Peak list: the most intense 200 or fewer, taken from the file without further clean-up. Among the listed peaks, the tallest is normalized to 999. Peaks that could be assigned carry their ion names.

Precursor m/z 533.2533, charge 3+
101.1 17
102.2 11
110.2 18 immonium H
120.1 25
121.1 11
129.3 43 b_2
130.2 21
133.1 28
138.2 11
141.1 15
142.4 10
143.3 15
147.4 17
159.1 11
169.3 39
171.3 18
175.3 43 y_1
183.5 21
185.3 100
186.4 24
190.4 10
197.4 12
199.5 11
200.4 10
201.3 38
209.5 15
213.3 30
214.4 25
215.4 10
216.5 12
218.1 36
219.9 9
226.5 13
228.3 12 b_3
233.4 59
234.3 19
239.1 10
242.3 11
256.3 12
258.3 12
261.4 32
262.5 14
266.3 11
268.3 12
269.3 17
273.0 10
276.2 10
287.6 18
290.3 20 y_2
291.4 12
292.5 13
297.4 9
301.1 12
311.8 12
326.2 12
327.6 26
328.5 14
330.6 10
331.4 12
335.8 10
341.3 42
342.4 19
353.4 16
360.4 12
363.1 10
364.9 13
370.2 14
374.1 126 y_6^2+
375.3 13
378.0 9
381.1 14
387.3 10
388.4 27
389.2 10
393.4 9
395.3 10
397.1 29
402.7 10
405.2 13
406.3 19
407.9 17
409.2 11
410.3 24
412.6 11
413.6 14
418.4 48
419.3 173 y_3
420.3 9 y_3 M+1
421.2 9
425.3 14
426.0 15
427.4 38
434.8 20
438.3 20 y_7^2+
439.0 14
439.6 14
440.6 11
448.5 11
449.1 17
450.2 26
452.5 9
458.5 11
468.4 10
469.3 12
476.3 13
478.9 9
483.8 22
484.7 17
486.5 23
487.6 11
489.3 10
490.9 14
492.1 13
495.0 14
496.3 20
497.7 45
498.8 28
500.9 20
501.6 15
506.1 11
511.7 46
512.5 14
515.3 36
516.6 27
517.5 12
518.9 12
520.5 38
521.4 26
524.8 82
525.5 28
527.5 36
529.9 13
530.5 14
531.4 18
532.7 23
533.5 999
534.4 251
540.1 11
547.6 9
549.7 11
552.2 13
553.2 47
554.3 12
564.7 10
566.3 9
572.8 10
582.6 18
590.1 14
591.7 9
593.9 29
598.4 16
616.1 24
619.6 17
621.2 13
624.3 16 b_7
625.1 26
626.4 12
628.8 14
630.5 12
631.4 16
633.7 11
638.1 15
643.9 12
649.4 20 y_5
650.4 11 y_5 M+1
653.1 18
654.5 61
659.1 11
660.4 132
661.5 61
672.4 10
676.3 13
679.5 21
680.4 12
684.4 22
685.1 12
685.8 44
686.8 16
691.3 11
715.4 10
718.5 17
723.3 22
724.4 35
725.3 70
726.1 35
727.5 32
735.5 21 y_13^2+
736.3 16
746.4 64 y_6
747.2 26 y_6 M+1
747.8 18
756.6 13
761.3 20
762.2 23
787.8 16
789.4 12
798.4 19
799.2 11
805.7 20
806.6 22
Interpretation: GAVSTHAVEPETEDR
Match probability: 99%
Molecular formula: C65H104N20O27
Cleavages seen: 9 of 14
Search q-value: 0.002
Species: Mus musculus

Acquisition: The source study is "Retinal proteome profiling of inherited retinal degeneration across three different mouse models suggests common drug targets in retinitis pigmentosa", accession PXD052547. The biological source of the sample is Mus musculus. Conditions of this sample: material: retina; genotype: RhoP23H/WT heterozygous; health: retinitis pigmentosa model (autosomal dominant). The digestion used trypsin. How were the spectra acquired? On Orbitrap Fusion Lumos, using HCD. Fragment m/z values are accurate only to about 0.5.